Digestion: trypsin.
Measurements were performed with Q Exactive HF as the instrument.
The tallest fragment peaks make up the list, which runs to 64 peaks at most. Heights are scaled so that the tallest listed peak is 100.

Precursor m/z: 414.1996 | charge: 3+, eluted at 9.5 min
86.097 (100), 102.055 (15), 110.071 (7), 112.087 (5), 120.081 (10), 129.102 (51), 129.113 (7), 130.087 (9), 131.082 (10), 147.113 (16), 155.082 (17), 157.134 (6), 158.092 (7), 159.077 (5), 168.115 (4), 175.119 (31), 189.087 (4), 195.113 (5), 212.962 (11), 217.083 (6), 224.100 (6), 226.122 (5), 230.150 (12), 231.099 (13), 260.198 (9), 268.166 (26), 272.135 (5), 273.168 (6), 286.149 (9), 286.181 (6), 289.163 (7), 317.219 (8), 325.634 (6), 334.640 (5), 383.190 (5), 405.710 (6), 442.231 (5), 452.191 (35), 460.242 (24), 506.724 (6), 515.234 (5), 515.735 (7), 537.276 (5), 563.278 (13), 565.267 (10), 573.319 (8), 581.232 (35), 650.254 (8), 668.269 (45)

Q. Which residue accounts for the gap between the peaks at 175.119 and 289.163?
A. The difference is 114.044, which corresponds to asparagine (N), residue mass 114.043.

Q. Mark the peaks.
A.
y1	175.119
y2	289.163
y3	452.191
y4	581.232
y5	668.269
y5^2	334.640
b2	230.150
b4	460.242
b5	573.319
y1-NH3	158.092
y2-NH3	272.135
y5-H2O	650.254
y5-H2O^2	325.634
b4-H2O	442.231
int. SE-CO	189.087
int. SE	217.083
int. TE	231.099
imm(L/I)	86.097
imm(E)	102.055
imm(R-NH3)	112.087
imm(R)	129.113

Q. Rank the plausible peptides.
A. TKTEISEM[Dioxidation]NR (very likely)

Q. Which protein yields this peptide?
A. Keratin, type II cytoskeletal 8 (KRT8, P05786), residues 310 to 319; it is shared, with other genes numbering 1.

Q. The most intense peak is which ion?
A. The m/z 86.097 peak is imm(L/I), meaning the immonium ion of leucine or isoleucine.

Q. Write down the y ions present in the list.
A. y1, y2, y3, y4 and y5.